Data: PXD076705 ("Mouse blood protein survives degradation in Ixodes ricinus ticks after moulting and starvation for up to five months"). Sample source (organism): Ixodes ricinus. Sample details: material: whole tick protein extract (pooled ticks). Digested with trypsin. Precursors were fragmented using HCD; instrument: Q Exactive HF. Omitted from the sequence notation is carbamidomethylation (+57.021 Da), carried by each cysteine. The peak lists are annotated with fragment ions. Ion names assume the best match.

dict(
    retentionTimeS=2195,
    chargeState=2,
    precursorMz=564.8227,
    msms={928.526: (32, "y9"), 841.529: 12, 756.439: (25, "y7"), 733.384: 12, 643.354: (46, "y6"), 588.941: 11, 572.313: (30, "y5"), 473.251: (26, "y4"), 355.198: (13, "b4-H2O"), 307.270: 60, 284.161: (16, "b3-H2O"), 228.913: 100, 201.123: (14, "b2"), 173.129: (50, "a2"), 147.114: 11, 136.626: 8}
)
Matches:
- SITALAVSPNR (99%)
Mods: none
Molecular formula: C48H85N15O16
Intensity explained: 54%
Observed mass: 1127.631 Da
Residues the ladder does not order: S1-I2, T3-A4, S8-R11